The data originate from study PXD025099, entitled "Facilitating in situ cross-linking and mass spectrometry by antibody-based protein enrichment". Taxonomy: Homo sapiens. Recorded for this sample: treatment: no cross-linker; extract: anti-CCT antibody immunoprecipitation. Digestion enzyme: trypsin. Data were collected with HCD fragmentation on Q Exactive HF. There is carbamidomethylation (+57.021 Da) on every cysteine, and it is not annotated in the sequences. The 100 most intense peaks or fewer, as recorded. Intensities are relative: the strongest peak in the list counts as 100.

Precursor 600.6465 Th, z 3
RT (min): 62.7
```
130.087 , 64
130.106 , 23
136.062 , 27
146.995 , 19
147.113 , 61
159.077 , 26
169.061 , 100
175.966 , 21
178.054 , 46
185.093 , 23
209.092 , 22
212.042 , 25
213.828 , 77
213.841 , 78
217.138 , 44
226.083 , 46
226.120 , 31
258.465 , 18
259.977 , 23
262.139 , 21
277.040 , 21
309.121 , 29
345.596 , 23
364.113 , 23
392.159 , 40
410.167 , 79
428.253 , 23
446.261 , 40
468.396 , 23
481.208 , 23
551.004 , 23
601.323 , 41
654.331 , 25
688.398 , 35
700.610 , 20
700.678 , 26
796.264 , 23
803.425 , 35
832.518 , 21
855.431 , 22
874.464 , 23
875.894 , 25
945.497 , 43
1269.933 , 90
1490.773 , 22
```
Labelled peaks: 147.113 = y1; 262.139 = y2; 446.261 = y4; 688.398 = y6; 803.425 = y7; 874.464 = y8; 945.497 = y9; 169.061 = b2; 226.083 = b3; 855.431 = b9; 130.087 = y1-NH3; 428.253 = y4-H2O; 309.121 = b4-H2O; 410.167 = b5-H2O; 481.208 = b6-H2O; 159.077 = internal-GT
Best candidate: AN[Ammonia-loss]GTTADKIAADNKLADK 75%